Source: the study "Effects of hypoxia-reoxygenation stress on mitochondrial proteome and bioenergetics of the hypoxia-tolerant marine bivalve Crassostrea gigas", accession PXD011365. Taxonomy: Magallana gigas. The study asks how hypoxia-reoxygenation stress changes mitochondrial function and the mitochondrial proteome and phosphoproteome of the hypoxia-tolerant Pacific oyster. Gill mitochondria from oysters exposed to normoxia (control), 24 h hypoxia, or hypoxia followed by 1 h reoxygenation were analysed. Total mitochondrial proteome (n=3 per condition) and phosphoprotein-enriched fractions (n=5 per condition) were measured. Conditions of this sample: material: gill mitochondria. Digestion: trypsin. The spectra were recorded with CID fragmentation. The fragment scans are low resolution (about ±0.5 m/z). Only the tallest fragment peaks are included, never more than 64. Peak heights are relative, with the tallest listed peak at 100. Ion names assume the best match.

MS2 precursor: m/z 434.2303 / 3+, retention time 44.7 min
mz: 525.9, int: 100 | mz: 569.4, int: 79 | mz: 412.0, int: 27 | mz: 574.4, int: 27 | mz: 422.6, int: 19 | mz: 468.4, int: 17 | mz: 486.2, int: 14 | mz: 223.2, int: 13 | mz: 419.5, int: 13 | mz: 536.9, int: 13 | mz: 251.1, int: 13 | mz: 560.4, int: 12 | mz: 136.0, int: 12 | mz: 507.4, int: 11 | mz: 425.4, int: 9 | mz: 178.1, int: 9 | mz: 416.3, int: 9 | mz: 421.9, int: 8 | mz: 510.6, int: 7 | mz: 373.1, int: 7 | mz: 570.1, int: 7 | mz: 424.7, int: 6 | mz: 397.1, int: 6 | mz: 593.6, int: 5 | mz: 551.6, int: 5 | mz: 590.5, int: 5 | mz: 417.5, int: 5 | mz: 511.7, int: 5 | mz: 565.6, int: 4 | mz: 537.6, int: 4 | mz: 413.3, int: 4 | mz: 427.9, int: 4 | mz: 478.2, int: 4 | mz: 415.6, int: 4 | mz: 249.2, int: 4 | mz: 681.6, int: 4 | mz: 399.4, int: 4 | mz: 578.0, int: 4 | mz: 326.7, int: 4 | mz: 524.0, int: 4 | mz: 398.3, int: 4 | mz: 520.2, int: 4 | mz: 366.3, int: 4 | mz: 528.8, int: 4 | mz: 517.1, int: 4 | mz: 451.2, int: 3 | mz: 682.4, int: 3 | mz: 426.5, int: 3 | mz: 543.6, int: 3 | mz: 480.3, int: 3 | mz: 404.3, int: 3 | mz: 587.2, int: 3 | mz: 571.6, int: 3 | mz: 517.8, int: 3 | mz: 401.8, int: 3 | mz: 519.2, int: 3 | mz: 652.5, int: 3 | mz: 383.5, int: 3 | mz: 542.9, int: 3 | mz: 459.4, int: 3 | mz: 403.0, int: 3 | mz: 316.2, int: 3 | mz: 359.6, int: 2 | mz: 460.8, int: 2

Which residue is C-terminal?
It is lysine (K).

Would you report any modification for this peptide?
Modifications to report: none.

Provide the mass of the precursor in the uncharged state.
The neutral mass is 1299.669 Da, from (m/z − 1.00728) × 3.

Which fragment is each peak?
y3 (404.3), y5 (652.5), y7^2+ (412.0), y8^2+ (468.4), y9^2+ (525.9), y10^2+ (569.4), b2 (251.1), y10-H2O^2+ (560.4), a2 (223.2), immonium Y (136.0)

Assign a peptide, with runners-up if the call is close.
YSDLGLTFKEK
Posterior probability: 99%
Lower-ranked matches: n/a

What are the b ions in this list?
b2.